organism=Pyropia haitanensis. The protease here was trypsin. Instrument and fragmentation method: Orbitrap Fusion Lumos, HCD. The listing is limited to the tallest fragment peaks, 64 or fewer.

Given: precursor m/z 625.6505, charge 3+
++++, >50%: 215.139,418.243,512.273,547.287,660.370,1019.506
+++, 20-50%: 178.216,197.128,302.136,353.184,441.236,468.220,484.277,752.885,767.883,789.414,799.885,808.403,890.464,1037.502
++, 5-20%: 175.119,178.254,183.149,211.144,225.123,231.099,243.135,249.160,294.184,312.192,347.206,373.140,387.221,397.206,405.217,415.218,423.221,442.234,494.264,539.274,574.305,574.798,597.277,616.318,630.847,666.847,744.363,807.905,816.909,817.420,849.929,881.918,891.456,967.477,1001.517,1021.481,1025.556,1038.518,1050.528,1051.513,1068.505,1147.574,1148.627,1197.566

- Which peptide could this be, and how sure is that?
  ELQDELKETEIEATAR (confidence 99%)

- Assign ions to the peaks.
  [(175.12, "y1"), (215.14, "a2"), (225.12, "b2-H2O"), (231.10, "ET internal"), (243.14, "b2"), (302.14, "EAT internal"), (347.21, "y3"), (353.18, "b3-H2O"), (373.14, "QDE internal"), (415.22, "IEAT internal"), (418.24, "y4"), (547.29, "y5"), (574.31, "y10++"), (630.85, "y11++"), (660.37, "y6"), (744.36, "y13-NH3++"), (752.89, "y13++"), (789.41, "y7"), (807.91, "y14-H2O++"), (808.40, "y14-NH3++"), (816.91, "y14++"), (890.46, "y8"), (967.48, "b8-H2O"), (1019.51, "y9"), (1197.57, "b10-H2O")]